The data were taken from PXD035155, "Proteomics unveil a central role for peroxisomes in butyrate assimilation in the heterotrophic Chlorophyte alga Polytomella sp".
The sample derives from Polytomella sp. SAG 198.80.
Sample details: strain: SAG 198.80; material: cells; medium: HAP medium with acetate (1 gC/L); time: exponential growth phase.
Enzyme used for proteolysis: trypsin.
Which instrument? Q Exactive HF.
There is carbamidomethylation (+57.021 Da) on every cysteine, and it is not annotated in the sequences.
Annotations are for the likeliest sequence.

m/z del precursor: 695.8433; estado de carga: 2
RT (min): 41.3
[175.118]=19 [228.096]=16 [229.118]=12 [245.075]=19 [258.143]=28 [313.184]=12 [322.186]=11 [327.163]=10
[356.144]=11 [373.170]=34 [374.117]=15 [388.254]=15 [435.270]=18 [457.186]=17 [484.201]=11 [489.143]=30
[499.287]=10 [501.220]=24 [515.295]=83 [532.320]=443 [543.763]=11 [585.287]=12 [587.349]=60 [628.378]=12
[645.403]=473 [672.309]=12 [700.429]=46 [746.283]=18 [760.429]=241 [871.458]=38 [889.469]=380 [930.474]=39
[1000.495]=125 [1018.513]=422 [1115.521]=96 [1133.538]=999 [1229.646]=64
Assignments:
y1 +R: 175.118
y2 +F: 322.186
y3 +L: 435.270
y4 +P: 532.320
y5 +I: 645.403
y6 +D: 760.429
y7 +E: 889.469
y8 +E: 1018.513
y9 +D: 1133.538
b3 +SGI: 258.143
b4 +D: 373.170
b7 +EED: 746.283
y4-NH3: 515.295
y5-NH3: 628.378
y7-H2O: 871.458
y8-H2O: 1000.495
y9-H2O: 1115.521
b5-H2O: 484.201
ID internal: 229.118
DE internal: 245.075
DEE internal: 374.117
DEED internal: 489.143
Putative peptide: SGIDEEDIPLFR
Certainty: 0.99
Not ruled out: none close
Modified residues: none
Chemical formula: C61H95N15O22
Calculated mass: 1389.6776 Da
Mass error: -4.0 ppm
Protein: leucine--tRNA ligase (PPAR00522_LOCUS6220, A0A7S0UUZ6)
Measured neutral mass: 1389.672 Da
Residues the ladder does not order: S1-I3